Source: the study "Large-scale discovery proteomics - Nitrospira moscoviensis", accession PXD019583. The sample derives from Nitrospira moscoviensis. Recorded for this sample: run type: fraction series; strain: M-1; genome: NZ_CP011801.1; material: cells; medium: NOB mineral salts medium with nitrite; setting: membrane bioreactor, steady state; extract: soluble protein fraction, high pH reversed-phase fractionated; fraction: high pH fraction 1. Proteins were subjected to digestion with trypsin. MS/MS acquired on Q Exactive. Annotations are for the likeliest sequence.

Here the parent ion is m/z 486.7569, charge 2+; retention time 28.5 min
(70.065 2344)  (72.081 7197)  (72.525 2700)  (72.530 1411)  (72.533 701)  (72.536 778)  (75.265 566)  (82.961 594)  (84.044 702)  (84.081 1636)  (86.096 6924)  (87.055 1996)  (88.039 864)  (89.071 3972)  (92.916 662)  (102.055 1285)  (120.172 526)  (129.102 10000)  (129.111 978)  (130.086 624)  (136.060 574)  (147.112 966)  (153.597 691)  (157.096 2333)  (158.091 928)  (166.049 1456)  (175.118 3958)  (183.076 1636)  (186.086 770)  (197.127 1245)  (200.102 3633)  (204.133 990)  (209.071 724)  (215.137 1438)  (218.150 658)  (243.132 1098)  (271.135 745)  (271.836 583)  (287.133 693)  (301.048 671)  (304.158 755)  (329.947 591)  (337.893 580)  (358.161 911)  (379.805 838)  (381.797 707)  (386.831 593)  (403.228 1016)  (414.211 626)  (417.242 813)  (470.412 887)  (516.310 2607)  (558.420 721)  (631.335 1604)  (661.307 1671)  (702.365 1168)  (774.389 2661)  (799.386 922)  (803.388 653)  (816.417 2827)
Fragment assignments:
  175.118 y1
  304.158 y2
  403.228 y3
  516.310 y4
  631.335 y5
  702.365 y6
  816.417 y7
  157.096 b2
  271.135 b3
  158.091 y1-NH3
  287.133 y2-NH3
  799.386 y7-NH3
  129.102 a2
  186.086 internal NA
  72.081 immonium V
  84.044 immonium E-H2O
  86.096 immonium L/I
  87.055 immonium N
  88.039 immonium D
  102.055 immonium E
Call: GVNADLVER
Estimated confidence: near certain, 99%
Next best: n/a
Precursor error: -4.5 ppm; Intensity explained: 52%; Backbone bonds with an ion: 7 of 8; Protein: Protein NO VEIN C-terminal domain-containing protein (NITMOv2_2043, A0A0K2GBY8); Residues: 516-524; Taxon: Nitrospira moscoviensis; Measured neutral mass: 971.499 Da